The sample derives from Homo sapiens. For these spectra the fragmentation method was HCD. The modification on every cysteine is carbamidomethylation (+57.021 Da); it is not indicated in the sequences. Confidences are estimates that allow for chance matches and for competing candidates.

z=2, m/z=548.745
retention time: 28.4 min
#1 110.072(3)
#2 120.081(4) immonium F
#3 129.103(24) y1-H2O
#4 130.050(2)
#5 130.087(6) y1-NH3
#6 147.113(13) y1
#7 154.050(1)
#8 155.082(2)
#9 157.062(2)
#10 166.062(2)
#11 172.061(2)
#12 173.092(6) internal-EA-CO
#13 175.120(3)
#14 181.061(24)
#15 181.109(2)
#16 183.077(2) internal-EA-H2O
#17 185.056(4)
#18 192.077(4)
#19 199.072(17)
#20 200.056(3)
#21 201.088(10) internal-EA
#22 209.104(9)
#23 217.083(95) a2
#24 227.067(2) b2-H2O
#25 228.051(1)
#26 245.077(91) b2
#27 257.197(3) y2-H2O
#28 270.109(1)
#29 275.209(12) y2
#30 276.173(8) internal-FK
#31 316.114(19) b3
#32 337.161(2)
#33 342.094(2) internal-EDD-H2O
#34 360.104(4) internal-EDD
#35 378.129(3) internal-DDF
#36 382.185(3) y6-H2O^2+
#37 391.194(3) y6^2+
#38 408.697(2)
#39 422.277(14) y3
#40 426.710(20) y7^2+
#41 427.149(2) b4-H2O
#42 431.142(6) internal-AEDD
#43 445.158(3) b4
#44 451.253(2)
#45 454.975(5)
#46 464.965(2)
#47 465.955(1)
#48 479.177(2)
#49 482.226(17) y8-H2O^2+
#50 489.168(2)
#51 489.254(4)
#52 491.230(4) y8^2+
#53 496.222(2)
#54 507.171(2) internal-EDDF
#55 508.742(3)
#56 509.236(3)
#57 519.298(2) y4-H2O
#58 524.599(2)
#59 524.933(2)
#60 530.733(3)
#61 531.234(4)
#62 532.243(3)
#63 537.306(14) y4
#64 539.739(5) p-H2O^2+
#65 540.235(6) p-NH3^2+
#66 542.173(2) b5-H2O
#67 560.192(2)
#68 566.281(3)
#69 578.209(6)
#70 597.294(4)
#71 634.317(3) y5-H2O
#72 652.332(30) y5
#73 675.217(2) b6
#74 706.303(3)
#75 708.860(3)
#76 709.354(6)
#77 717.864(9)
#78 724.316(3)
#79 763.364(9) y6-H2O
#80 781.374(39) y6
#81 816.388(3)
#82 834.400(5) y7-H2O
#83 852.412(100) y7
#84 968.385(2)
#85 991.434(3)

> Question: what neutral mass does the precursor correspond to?
Mass (neutral) 1095.475 Da, computed as (m/z − 1.00728) × 2.

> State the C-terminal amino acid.
Lysine, i.e. K.

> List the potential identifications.
* DEAEDDFKK (very strong)

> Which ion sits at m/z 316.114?
m/z 316.114 is assigned as b3, that is, the first 3 residues (DEA), charge 1+.

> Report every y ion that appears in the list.
y1, y2, y3, y4, y5, y6, y7 and y8.

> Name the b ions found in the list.
b2, b3, b4 and b6.